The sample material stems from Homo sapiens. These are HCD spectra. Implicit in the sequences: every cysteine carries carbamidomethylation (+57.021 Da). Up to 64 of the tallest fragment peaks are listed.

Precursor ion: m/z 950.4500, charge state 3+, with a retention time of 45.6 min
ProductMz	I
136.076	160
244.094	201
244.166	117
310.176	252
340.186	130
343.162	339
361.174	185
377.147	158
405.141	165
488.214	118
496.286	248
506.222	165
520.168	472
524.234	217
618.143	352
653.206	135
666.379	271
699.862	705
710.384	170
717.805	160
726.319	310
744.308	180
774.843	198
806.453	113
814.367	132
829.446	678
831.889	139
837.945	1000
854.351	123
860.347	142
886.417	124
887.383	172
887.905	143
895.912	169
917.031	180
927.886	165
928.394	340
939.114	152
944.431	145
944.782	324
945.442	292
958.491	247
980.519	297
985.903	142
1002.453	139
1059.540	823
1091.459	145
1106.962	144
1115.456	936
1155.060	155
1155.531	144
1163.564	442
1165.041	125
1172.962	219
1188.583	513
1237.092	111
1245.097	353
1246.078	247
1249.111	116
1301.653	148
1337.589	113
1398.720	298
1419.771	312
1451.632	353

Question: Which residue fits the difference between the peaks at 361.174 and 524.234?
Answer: Difference 163.060, in line with tyrosine (Y) (residue mass 163.063).

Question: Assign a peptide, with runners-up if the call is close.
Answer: SSSVYPTKDEENNPLETEYGLSVYK, probability 99%

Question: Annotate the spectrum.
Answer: [(136.076, "immonium Y"), (244.094, "b_3-H2O"), (310.176, "y_2"), (340.186, "internal PLE"), (343.162, "b_4-H2O"), (361.174, "b_4"), (496.286, "y_4"), (506.222, "b_5-H2O"), (524.234, "b_5"), (666.379, "y_6"), (699.862, "y_12++"), (717.805, "b_13-NH3++"), (726.319, "b_13++"), (774.843, "b_14++"), (829.446, "y_7"), (887.383, "b_16-NH3++"), (895.912, "b_16++"), (944.431, "prec-H2O+++"), (944.782, "prec-NH3+++"), (958.491, "y_8"), (1002.453, "b_18-NH3++"), (1059.540, "y_9"), (1155.060, "y_20-NH3++"), (1163.564, "y_20++"), (1188.583, "y_10"), (1245.097, "y_21++"), (1301.653, "y_11"), (1337.589, "b_12"), (1398.720, "y_12"), (1451.632, "b_13")]

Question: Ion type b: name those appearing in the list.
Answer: b4, b5, b12, b13, b14 and b16.

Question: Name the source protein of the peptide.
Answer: DNA replication licensing factor MCM3 (MCM3, P25205), residues 170 to 194.

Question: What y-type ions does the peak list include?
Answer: y2, y4, y6, y7, y8, y9, y10, y11, y12, y20 and y21.

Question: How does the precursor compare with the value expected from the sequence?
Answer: The calculated m/z comes out at 950.4503, for an error of -0.3 ppm.